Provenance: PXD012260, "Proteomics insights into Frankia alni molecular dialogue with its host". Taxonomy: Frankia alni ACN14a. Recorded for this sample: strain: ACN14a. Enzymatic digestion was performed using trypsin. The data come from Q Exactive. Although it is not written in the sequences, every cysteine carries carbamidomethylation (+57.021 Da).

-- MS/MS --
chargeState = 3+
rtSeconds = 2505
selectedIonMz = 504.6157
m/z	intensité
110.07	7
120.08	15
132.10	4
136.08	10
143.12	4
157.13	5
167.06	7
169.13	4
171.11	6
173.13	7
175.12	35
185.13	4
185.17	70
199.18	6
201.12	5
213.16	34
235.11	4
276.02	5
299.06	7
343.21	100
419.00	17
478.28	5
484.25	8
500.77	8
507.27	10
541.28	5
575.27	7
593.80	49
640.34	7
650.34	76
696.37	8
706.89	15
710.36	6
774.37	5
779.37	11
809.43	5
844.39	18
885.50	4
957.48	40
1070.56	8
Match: VLIGETWVRDPAR (0.99)
PTMs: none
Molecular formula: C68H110N20O19
Error: -0.2 ppm
Explained intensity: 61%
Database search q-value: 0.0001
Protein: Alpha-1,4-glucosidase (aglA, Q0RPN5)
Position in protein: 297-309
Stretches of unproven order: G4-E5, T6-D10, P11-A12
What each peak is: 175.12 [y1] | 343.21 [y3] | 500.77 [y8^2] | 593.80 [y10^2] | 650.34 [y11^2] | 706.89 [y12^2] | 213.16 [b2] | 185.17 [a2] | 143.12 [IG-CO internal] | 171.11 [IG internal]